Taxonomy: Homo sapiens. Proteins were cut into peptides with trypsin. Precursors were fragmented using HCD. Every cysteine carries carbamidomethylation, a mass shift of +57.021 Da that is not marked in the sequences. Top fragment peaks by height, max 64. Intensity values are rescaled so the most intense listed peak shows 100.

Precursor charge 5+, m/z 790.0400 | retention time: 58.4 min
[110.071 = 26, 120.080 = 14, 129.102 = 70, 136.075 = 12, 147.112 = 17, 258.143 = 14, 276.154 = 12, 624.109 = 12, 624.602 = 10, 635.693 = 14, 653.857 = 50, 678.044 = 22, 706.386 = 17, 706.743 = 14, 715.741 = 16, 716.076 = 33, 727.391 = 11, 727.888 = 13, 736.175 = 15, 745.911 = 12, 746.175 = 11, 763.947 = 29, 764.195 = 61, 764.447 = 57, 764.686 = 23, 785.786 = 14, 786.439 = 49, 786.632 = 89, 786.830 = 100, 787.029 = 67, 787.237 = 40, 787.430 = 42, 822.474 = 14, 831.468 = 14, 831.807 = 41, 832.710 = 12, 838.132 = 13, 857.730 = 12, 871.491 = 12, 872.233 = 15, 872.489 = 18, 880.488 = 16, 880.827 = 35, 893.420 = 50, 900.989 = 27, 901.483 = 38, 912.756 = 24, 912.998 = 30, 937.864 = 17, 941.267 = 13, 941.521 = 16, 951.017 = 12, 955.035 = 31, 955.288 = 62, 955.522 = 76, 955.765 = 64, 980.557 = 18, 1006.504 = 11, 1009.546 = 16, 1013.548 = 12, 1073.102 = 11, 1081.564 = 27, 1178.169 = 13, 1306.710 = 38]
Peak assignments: y1 at 147.112, y2 at 276.154, y6 at 706.386, y9 at 1081.564, y11 at 1306.710, y11²⁺ at 653.857, y12²⁺ at 727.391, y15²⁺ at 900.989, y23³⁺ at 937.864, y24³⁺ at 980.557, b8 at 893.420, b9 at 1006.504, b17³⁺ at 678.044, b18²⁺ at 1073.102, b18³⁺ at 715.741, b20²⁺ at 1178.169, b20³⁺ at 785.786, b21³⁺ at 831.468, b22³⁺ at 880.488, y1-H2O at 129.102, y2-H2O at 258.143, prec-NH3⁵⁺ at 786.439, imm(H) at 110.071, imm(F) at 120.080, imm(Y) at 136.075, b18³⁺ M+1 at 716.076, y12²⁺ M+1 at 727.888, b21³⁺ M+1 at 831.807, b22³⁺ M+1 at 880.827, y15²⁺ M+1 at 901.483
Ranked matches:
1) KGLYMANDLKLLRHHLQIPIHFPKDFLSVMLEK isolated at M+1 (confidence 90%)
Modifications: none; Chemical formula: C184H294N48O44S2; Theoretical neutral mass: 3944.1685 Da; Bonds covered: 12 of 32; Order taken from the database: K1-D8, L11-Q17, P19-I20, P23-K24, D25-L27, S28-L31